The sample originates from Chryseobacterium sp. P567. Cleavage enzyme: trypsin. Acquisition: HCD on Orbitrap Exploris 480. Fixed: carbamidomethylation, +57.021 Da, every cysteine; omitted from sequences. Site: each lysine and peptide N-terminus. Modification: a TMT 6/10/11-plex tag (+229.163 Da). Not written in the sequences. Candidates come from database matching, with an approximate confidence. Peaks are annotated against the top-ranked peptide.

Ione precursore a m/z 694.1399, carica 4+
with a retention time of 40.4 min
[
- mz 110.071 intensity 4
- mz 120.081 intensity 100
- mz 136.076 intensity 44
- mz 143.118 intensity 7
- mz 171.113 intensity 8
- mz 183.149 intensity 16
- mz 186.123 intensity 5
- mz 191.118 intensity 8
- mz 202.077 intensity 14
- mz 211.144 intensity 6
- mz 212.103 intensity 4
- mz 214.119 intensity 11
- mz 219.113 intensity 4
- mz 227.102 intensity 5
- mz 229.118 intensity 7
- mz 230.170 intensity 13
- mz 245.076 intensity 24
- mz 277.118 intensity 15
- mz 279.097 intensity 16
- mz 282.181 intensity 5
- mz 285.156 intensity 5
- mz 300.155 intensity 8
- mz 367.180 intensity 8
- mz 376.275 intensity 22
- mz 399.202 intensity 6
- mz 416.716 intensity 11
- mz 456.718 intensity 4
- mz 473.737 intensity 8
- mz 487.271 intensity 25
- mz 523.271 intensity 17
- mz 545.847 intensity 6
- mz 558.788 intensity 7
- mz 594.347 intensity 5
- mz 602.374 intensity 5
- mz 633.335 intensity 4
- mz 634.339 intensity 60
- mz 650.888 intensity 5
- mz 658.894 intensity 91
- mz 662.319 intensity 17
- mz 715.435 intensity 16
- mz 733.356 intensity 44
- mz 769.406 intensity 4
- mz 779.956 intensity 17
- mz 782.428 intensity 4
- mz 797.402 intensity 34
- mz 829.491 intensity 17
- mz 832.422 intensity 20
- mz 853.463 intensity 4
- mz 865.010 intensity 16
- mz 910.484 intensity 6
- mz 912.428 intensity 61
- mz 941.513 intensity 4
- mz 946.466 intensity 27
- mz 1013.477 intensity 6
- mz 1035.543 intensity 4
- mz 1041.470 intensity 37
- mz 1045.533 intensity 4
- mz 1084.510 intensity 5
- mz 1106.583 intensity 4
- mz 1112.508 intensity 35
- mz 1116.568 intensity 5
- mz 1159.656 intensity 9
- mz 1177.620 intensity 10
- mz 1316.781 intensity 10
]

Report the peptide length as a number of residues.
19 residues in total.

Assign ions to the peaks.
y1 +K (376.275), y5^2 (545.847), y7 +PE (1316.781), y7^2 (658.894), y8^2 +I (715.435), y9^2 +E (779.956), y10^2 +V (829.491), y11^2 +A (865.010), b4 (662.319), b5 +A (733.356), b6 +V (832.422), b7 +N (946.466), b8 +V (1045.533), b9 +A (1116.568), int(AVN) (285.156), int(EAV) (300.155), int(PEELKD) (941.513), intact tag (230.170)

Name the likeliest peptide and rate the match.
DTSEAVNVAVEIPEELKDK
Certainty: 0.99

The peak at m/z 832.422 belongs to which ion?
Ion b6 is the peak at m/z 832.422: the first 6 residues (DTSEAV), charge 1+.

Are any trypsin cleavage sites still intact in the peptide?
1, C-terminal to K17.

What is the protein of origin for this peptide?
2Fe-2S iron-sulfur cluster binding domain-containing protein (EU348_20020, A0A411DSN3, Chryseobacterium indologenes), residues 15 to 33.